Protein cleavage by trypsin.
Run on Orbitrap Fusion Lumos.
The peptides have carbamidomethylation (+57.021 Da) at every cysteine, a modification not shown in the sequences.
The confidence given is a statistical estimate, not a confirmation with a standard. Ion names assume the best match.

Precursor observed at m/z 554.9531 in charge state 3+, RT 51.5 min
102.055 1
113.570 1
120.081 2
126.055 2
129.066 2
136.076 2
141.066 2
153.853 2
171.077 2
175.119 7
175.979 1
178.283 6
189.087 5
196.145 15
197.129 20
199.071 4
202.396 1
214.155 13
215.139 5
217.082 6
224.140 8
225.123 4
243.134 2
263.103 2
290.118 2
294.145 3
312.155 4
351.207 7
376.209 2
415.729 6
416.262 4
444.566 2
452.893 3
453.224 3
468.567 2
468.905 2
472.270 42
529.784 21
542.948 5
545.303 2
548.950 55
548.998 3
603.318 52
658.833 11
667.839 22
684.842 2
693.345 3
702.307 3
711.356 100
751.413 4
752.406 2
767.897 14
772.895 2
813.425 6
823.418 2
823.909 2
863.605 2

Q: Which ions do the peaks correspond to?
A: 102.055 [imm. E] | 120.081 [imm. F] | 175.119 [y1] | 189.087 [int(SE-CO)] | 199.071 [int(SE-H2O)] | 214.155 [a2] | 215.139 [int(IE-CO)] | 217.082 [int(SE)] | 224.140 [b2-H2O] | 225.123 [b2-NH3] | 243.134 [int(IE)] | 263.103 [int(FD)] | 312.155 [b3-NH3] | 351.207 [y5++] | 415.729 [y6++] | 416.262 [y3] | 472.270 [y7++] | 529.784 [y8++] | 545.303 [y4] | 548.950 [prec-H2O+++] | 603.318 [y9++] | 658.833 [y10-H2O++] | 667.839 [y10++] | 702.307 [b6-H2O] | 711.356 [y11++] | 767.897 [y12++] | 813.425 [y6-NH3]

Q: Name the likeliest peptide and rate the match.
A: QLSEFDIEREQLR
ID confidence: firm
Competing matches: nothing close